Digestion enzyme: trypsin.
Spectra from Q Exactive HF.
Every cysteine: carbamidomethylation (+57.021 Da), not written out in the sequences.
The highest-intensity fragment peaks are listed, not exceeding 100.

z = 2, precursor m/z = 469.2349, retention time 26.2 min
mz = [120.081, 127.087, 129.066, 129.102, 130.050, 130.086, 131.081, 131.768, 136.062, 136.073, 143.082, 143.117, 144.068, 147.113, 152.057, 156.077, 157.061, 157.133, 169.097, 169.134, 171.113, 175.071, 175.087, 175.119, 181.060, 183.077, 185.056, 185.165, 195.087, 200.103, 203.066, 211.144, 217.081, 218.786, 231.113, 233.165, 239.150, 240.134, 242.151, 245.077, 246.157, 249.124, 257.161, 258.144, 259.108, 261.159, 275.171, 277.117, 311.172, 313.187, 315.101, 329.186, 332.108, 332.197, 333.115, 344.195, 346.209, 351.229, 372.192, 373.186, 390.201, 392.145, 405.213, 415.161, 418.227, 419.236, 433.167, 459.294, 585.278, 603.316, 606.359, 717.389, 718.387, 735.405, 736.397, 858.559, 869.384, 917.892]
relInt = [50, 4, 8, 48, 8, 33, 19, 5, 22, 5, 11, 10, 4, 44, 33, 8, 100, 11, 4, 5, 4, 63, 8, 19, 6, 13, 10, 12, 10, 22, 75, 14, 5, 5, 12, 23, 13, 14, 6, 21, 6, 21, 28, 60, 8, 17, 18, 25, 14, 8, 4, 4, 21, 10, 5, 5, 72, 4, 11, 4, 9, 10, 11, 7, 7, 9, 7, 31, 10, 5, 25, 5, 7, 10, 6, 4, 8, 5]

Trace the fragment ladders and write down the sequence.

Given a precursor m/z of 469.2349 and a charge of 2+, the neutral mass equals 936.455 Da.

In the y series, reading runs from the C-terminus and begins at water plus a proton (19.018):
y1 147.113: +128.095 = K
y2 275.171: +128.058 = Q
y3 346.209: +71.038 = A
y4 459.294: +113.085 = L/I
y5 606.359: +147.065 = F
y6 735.405: +129.046 = E
From: last y ion; to: whole peptide (MH+); difference: 202.06 = a gap (could be D + S, in either order)

The b ladder begins at 1.007 (a proton) and is read from the N-terminus:
b2 203.066: +202.059 = a gap (could be A + M, or D + S, in either order)
b3 332.108: +129.042 = E

Putting the steps together: [202.059 Da]EFLAQK. This is not a full sequence. Read L as L or I.

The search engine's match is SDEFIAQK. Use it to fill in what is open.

Gap 202.059 -> SD (202.059)
Whole peptide: calculated 936.455 Da, measured 936.455.

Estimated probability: 99%
Peaks accounted for:
147.113: y1
275.171: y2
346.209: y3
459.294: y4
606.359: y5
735.405: y6
203.066: b2
332.108: b3
129.102: y1-18
130.086: y1-17
257.161: y2-18
258.144: y2-17
329.186: y3-17
717.389: y6-18
185.056: b2-18
175.071: a2
200.103: int. AQ
217.081: int. DE-28
233.165: int. FI-28
245.077: int. DE
249.124: int. EF-28
259.108: int. EF-18
261.159: int. FI
277.117: int. EF
313.187: int. IAQ
332.197: int. FIA
372.192: int. EFI-18
390.201: int. EFI
392.145: int. DEF
120.081: imm. F